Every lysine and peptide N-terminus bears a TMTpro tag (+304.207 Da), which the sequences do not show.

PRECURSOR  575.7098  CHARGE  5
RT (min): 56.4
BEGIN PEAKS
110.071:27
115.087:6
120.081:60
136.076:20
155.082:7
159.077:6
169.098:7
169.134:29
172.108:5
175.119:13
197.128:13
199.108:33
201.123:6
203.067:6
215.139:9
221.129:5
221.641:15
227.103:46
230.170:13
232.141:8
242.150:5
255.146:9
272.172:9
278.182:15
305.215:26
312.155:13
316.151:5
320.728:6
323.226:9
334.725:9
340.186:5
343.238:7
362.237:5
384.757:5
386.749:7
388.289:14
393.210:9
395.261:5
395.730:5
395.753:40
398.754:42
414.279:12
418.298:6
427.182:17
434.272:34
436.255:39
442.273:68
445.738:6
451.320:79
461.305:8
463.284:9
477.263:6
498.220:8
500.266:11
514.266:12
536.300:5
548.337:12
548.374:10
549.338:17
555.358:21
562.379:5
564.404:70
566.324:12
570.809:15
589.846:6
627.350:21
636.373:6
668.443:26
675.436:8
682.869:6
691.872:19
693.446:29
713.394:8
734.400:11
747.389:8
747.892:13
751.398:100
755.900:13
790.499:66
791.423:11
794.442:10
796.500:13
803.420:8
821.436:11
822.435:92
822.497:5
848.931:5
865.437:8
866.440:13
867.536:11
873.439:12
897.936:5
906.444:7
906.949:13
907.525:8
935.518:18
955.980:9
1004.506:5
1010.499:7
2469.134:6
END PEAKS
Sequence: HLLQAPVDDAQEILHSRFPMPR
ID confidence: 0.99
Other contenders: nothing close
Mods: only the fixed ones
Formula: C122[13C]7H205N35[15N]2O35S
Calculated mass: 2873.5295 Da
Error: -5.9 ppm
Protein's organism: Homo sapiens
Identified fragments:
y1+	175.119
y2+	272.172
y4+	500.266
y7++	445.738
y8++	514.266
y9++	570.809
y10++	627.350
y11++	691.872
y12++	755.900
y13++	791.423
y14++	848.931
y15++	906.444
y16++	955.980
y17++	1004.506
b1+	442.273
b1++	221.641
b2+	555.358
b2++	278.182
b3+	668.443
b3++	334.725
b4+	796.500
b4++	398.754
b5+	867.536
b5++	434.272
b8++	589.846
y2-NH3+	255.146
y7-NH3+	873.439
y8-NH3+	1010.499
y12-NH3++	747.389
y15-NH3++	897.936
a1+	414.279
int(PVD)	312.155
int(PVDD)	427.182
int(PVDDA)	498.220
imm(H)	110.071
imm(F)	120.081
cleaved tag	305.215
y12-NH3++ iso1	747.892
y15++ iso1	906.949

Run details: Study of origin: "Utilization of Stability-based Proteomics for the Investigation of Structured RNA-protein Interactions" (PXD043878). This one is from Homo sapiens. Recorded for this sample: strain: LNCaP; material: nuclear lysate. The digesting enzyme was trypsin. Mass spectrometer: Orbitrap Exploris 480. Fragmentation method: HCD.